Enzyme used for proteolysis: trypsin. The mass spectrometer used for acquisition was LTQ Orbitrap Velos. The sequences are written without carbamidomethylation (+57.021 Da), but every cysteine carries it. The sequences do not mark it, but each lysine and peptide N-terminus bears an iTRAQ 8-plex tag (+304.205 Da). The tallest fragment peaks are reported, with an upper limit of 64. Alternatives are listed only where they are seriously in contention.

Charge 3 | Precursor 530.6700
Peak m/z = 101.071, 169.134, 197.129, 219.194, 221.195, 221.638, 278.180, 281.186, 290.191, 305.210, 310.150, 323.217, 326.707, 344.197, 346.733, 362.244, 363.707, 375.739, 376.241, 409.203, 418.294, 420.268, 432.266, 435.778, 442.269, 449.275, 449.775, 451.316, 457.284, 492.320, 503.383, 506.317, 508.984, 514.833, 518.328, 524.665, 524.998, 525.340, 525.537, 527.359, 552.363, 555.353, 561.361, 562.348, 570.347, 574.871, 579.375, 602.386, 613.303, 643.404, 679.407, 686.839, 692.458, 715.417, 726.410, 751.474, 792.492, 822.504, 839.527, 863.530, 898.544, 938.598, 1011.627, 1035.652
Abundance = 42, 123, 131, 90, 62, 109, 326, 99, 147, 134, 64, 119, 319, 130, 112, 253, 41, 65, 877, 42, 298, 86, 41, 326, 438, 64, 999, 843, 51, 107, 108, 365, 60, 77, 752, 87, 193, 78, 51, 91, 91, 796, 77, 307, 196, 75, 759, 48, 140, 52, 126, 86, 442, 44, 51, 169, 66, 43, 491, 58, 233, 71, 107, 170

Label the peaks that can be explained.
451.316 [y1 +K]; 579.375 [y2 +Q]; 290.191 [y2 2+]; 692.458 [y3 +L]; 346.733 [y3 2+]; 839.527 [y4 +F]; 420.268 [y4 2+]; 938.598 [y5 +V]; 1035.652 [y6 +P]; 518.328 [y6 2+]; 574.871 [y7 2+ +L]; 442.269 [b1 +H]; 221.638 [b1 2+]; 555.353 [b2 +L]; 278.180 [b2 2+]; 326.707 [b3 2+ +P]; 751.474 [b4 +V]; 376.241 [b4 2+]; 898.544 [b5 +F]; 449.775 [b5 2+]; 1011.627 [b6 +L]; 506.317 [b6 2+]; 570.347 [b7 2+ +Q]; 561.361 [y2-H2O]; 562.348 [y2-NH3]; 822.504 [y4-NH3]; 527.359 [a2]; 524.665 [precursor-H2O 3+]; 524.998 [precursor-NH3 3+]; 169.134 [int(PV-CO)]; 197.129 [int(PV)]; 344.197 [int(PVF)]; 101.071 [imm(Q)]; 305.210 [intact tag]

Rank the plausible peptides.
HLPVFLQK (99%)

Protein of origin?
SPX domain-containing protein (PHATRDRAFT_50019, B7GCM8), residues 235 to 242.